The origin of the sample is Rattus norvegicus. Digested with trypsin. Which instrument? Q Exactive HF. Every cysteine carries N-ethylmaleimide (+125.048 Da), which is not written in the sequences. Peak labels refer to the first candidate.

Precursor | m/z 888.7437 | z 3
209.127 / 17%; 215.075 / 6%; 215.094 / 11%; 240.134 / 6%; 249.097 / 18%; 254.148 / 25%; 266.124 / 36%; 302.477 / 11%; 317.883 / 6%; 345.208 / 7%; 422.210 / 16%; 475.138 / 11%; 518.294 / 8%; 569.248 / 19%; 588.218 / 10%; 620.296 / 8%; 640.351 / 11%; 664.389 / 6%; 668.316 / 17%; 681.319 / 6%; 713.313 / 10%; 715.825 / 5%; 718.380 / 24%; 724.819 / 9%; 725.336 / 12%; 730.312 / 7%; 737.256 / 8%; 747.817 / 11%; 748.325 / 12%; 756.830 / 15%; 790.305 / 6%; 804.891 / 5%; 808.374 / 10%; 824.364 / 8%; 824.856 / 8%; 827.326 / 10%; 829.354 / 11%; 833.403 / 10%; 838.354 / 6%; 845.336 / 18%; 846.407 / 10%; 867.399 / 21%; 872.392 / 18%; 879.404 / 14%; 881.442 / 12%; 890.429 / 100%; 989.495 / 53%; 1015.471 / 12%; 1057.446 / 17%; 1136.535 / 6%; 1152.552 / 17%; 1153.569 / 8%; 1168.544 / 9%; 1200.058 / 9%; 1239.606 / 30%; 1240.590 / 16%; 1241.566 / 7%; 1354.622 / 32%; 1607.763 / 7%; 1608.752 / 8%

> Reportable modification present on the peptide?
Yes. Modification entry: oxidation on M5.

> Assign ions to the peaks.
249.097	b2-17
266.124	b2
422.210	b4
569.248	b5
668.316	b6
718.380	y6
725.336	b7
747.817	b13-18^2+
748.325	y12^2+
756.830	b13^2+
829.354	b14-18^2+
833.403	y7
838.354	b14^2+
867.399	y14-18^2+
890.429	y8
989.495	y9
1152.552	y10

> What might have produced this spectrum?
HQGVM[+15.9949]VGMGQKDCYVGDEAQSKR
Posterior probability: 0.90

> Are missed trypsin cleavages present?
The peptide has 2, after K11 and K22.

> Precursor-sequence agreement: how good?
Computed m/z 888.7370, giving +7.6 ppm error.

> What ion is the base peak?
m/z 890.429 is y8: the last 8 residues (GDEAQSKR), charge 1+.

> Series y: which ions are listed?
y6, y7, y8, y9, y10 and y12.